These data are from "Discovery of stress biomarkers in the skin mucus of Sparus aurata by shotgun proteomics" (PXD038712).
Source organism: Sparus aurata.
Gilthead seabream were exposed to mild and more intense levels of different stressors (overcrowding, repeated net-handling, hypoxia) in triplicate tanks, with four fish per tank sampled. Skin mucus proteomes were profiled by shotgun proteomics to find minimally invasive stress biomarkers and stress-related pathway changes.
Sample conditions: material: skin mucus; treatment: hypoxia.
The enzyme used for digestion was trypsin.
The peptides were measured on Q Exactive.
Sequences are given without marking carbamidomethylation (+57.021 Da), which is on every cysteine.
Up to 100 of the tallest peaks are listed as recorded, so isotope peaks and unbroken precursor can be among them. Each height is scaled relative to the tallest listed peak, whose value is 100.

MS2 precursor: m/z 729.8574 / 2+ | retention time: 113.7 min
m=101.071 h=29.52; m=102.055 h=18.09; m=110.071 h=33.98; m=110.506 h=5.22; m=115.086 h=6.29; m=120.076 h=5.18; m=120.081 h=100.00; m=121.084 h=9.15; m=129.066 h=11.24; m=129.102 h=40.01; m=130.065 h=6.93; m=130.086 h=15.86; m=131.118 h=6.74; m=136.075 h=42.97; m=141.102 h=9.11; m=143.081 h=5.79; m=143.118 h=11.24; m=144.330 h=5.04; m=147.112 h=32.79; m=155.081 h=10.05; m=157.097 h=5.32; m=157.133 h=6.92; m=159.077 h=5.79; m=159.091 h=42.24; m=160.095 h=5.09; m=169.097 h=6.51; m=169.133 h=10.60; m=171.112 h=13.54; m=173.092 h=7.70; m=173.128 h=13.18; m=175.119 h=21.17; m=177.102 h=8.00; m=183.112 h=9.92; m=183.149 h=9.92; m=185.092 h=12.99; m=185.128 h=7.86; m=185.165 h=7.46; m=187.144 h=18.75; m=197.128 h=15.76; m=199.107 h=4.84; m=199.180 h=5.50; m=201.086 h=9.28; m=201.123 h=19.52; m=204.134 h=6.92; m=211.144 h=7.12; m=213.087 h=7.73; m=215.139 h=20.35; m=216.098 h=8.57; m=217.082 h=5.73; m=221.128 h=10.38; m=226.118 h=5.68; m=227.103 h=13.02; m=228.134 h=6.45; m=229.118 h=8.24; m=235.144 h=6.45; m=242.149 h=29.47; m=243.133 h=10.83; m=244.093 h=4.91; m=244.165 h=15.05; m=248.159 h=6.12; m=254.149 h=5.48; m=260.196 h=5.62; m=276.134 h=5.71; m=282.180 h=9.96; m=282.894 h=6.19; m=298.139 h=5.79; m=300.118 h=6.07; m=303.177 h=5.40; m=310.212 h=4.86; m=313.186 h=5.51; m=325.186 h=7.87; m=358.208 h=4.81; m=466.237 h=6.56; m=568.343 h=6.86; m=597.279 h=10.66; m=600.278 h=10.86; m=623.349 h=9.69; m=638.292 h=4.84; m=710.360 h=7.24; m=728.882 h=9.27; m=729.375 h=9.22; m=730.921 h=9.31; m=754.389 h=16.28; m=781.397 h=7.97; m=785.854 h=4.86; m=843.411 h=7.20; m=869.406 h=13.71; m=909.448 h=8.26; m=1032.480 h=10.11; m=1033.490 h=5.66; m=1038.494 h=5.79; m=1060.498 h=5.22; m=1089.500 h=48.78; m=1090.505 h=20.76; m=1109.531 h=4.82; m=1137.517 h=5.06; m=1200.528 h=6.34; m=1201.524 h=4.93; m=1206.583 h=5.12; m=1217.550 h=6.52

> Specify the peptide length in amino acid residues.
Length: 13 residues.

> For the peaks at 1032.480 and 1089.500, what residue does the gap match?
The separation is 57.020, consistent with glycine (G) at residue mass 57.021.

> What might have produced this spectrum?
GALQGYDMSTFIR
Est. probability: 99%

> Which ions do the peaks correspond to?
imm F at 120.081; y(9)+ at 1089.500; imm Y at 136.075; a(2)+ at 101.071; b(3)+ at 242.149; y(1)+ at 175.119; y(9)+ isotope at 1090.505; y(6)+ at 754.389; b(2)+ at 129.066; y(10)-H2O++ at 600.278; y(8)+ at 1032.480; y(5)+ at 623.349; imm F isotope at 121.084; y(10)+ at 1217.550; y(10)-NH3+ at 1200.528; y(8)+ isotope at 1033.490; internal ALQ at 313.186; y(10)-NH3+ isotope at 1201.524
Probably co-isolated: SQGNALIPDSPAEQALMYQR [z=3] - b(2)+ at 216.098; y(2)+ at 303.177; y(3)+ at 466.237; y(4)+ at 597.279; y(5)+ at 710.360; y(6)+ at 781.397; y(8)+ at 1038.494; y(9)+ at 1109.531; y(10)+ at 1206.583